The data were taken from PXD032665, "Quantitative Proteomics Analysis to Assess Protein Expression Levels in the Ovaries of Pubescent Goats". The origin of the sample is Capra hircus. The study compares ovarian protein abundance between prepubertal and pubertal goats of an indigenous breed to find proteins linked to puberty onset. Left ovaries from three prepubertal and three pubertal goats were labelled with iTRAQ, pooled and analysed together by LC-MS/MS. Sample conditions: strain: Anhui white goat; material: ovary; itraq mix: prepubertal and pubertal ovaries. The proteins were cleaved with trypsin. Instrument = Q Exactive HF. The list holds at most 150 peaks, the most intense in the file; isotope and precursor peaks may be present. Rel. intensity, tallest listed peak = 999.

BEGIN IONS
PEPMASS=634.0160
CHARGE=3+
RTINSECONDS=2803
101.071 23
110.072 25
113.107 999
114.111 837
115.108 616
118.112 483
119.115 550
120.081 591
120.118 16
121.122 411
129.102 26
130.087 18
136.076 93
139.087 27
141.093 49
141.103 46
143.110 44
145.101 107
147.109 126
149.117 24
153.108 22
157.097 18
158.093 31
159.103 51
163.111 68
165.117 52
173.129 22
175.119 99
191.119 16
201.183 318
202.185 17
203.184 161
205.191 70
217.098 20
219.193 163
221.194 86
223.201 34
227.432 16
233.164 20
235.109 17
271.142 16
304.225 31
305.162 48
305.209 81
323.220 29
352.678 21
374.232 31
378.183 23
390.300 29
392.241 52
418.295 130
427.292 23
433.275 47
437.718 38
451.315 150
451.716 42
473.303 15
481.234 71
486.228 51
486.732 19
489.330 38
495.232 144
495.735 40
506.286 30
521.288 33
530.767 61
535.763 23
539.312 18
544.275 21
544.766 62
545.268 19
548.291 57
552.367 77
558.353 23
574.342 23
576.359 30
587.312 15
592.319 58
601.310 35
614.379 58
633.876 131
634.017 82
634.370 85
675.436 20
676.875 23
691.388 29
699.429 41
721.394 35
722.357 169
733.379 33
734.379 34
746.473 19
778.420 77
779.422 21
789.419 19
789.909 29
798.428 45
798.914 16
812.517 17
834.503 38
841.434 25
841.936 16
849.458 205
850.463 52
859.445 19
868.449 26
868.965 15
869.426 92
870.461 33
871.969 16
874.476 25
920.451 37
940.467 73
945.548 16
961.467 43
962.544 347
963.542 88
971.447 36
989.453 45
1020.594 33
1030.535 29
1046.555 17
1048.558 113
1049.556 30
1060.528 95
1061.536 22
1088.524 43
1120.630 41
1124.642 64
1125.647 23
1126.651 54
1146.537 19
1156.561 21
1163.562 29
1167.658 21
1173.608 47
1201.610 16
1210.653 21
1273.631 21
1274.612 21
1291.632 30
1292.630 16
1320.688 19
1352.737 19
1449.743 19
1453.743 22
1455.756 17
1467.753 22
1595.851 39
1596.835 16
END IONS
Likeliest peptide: unassigned